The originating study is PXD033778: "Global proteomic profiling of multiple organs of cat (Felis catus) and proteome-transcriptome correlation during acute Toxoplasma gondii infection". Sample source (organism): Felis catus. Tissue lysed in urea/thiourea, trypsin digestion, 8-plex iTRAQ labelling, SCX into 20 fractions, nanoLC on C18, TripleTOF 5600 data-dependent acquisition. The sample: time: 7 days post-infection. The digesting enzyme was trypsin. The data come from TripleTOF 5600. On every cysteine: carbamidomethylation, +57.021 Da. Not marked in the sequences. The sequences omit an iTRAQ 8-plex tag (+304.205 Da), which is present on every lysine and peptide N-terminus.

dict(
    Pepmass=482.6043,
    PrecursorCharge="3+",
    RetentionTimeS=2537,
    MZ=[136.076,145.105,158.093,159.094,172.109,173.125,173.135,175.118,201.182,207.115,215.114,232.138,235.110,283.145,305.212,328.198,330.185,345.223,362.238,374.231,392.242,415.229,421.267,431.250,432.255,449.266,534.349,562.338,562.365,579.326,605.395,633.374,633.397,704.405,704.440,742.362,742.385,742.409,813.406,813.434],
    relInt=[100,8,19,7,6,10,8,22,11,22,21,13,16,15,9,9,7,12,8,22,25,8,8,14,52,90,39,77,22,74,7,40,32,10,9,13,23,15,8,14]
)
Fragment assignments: y1 175.118 | y2 232.138 | y3 345.223 | y4 432.255 | y5 579.326 | y6 742.385 | y7 813.434 | b1 392.242 | b2 449.266 | b4 633.397 | y1-NH3 158.093 | y2-NH3 215.114 | y3-NH3 328.198 | y4-NH3 415.229 | b2-H2O 431.250 | a2 421.267 | a3 534.349 | immonium Y 136.076 | tag ion 305.212
Best hit: SGLAAYFSLGR (very high)
Precursor mass error: -4.9 ppm
From protein: MARVEL domain-containing protein (CMTM6, A0ABI7WZB0)
Protein positions: 23-33
Organism: Felis catus
Measured neutral mass: 1444.791 Da